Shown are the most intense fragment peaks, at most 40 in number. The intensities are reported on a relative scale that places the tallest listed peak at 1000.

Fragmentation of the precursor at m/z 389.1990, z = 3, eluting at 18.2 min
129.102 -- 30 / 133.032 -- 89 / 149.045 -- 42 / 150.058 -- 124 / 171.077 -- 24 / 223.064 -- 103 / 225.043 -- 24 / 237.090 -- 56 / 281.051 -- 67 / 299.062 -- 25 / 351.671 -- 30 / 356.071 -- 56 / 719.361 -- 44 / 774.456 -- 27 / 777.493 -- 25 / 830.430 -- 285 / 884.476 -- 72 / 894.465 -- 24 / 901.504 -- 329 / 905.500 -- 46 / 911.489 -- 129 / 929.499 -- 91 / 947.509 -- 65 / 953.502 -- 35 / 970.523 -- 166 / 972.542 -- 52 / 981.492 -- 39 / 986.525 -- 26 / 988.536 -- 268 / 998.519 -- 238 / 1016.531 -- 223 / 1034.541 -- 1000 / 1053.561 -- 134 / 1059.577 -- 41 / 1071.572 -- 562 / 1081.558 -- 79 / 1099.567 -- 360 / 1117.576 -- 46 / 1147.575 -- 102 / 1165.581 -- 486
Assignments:
* 150.058 = y1
* 237.090 = y2
* 351.671 = b5^2
* 830.430 = b6
* 901.504 = a7
* 905.500 = y7
* 911.489 = b7-H2O
* 929.499 = b7
* 988.536 = a8
* 998.519 = b8-H2O
* 1016.531 = b8
* 1034.541 = y8
* 1165.581 = prec
Proposed peptide: MERERKVSM [99%]
PTMs: none
Calculated mass: 1164.5743 Da
Bonds covered: 6 of 8
Protein match: Casein kinase I isoform delta (CSNK1D, P48730)
Taxon: Homo sapiens
Neutral mass: 1164.575 Da
Stretches of unproven order: R3-R5

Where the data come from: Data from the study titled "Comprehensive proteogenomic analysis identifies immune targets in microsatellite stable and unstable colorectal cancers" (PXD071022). Source species: Homo sapiens. Experimental condition: material: primary tumor tissue (colon); clinical group: colorectal adenocarcinoma; extract: HLA class I peptides (W6/32 immunoprecipitation). The analysis was done without digesting the sample with a protease. Instrument | Orbitrap Ascend.